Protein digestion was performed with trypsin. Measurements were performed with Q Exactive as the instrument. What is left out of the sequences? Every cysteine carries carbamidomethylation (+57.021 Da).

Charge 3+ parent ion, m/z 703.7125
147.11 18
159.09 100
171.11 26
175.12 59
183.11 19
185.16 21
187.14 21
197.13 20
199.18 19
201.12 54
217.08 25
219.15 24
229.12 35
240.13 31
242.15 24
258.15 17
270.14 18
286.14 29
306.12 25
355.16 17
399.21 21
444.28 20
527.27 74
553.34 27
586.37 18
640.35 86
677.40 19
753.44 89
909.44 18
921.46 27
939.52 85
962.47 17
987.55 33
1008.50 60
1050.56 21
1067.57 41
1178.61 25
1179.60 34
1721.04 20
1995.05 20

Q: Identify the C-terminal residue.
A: R, arginine.

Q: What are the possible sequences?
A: EKDNIDITLQWLIQHSR
ID confidence: 0.90

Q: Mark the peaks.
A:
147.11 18 ?
159.09 100 immonium W
171.11 26 ?
175.12 59 y1
183.11 19 ?
185.16 21 ?
187.14 21 ?
197.13 20 ?
199.18 19 ?
201.12 54 ?
217.08 25 ?
219.15 24 ?
229.12 35 ?
240.13 31 b2-H2O
242.15 24 int. LQ
258.15 17 b2
270.14 18 ?
286.14 29 ?
306.12 25 ?
355.16 17 b3-H2O
399.21 21 y3
444.28 20 ?
527.27 74 y4
553.34 27 ?
586.37 18 ?
640.35 86 y5
677.40 19 ?
753.44 89 y6
909.44 18 ?
921.46 27 ?
939.52 85 y7
962.47 17 ?
987.55 33 ?
1008.50 60 ?
1050.56 21 y8-NH3
1067.57 41 y8
1178.61 25 ?
1179.60 34 ?
1721.04 20 ?
1995.05 20 ?
Looks chimeric with: LDGLSDEIEFLR, 2+, precursor 703.86. Ions: b2 229.12, b3 286.14, y5 677.40, y7 921.46, y8 1008.50, y10 1178.61